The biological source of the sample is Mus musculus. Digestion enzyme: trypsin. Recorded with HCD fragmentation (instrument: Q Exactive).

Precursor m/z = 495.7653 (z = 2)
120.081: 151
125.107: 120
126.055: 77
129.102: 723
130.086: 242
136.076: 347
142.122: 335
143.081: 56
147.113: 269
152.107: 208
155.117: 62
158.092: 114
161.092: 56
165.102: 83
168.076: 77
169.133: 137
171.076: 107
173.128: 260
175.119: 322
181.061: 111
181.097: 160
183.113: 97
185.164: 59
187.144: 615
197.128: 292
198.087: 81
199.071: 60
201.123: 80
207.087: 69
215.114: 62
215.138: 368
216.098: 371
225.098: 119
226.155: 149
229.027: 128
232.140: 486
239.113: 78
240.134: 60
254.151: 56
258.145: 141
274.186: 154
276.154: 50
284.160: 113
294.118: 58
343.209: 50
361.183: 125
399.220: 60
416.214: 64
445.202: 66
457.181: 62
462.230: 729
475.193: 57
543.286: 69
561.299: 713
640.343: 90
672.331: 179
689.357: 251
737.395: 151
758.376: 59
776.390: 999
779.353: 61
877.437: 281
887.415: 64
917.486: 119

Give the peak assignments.
175.119 → y1 +R
232.140 → y2 +G
361.183 → y3 +E
462.230 → y4 +T
561.299 → y5 +V
689.357 → y6 +Q
776.390 → y7 +S
877.437 → y8 +T
215.138 → b2 +LT
158.092 → y1-NH3
215.114 → y2-NH3
445.202 → y4-NH3
543.286 → y5-H2O
672.331 → y6-NH3
758.376 → y7-H2O
197.128 → b2-H2O
284.160 → b3-H2O
187.144 → a2
173.128 → int(VT-CO)
183.113 → int(VT-H2O)
198.087 → int(SQ-H2O)
201.123 → int(VT)
216.098 → int(SQ)
416.214 → int(TSQV)

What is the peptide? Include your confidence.
LTSQVTEGR (99%)

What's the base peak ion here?
m/z 776.390 is identified as y7, representing the last 7 residues (SQVTEGR), charge 1+.

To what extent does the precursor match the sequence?
Against the calculated m/z of 495.7644, the error is +1.9 ppm.

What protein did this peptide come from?
Mediator of DNA damage checkpoint protein 1 (Mdc1, Q5PSV9), residues 1081 to 1089.